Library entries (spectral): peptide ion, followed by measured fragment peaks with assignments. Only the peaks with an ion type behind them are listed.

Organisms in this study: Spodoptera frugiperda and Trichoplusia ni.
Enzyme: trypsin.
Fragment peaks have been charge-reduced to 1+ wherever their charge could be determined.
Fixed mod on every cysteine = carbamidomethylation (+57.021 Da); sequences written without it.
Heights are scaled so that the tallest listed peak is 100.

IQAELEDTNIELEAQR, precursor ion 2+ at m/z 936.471
175.119 <7.37> <y1>;
200.102 <8.81> <internal-QA>;
225.123 <6.47> <b2-NH3>;
242.150 <46.00> <b2>;
313.188 <22.68> <b3>;
314.171 <6.30> <internal-AEL>;
329.146 <6.22> <internal-QAE>;
374.214 <8.28> <y3>;
442.231 <19.89> <b4>;
503.257 <8.72> <y4>;
616.342 <22.85> <y5>;
745.382 <26.17> <y6>;
858.469 <7.19> <y7>;
972.513 <18.46> <y8>;
1073.567 <43.12> <y9>;
1188.589 <43.21> <y10>;
1317.625 <76.22> <y11>;
1430.714 <64.36> <y12>;
1630.790 <100.00> <y14>
Confidence in the match: very strong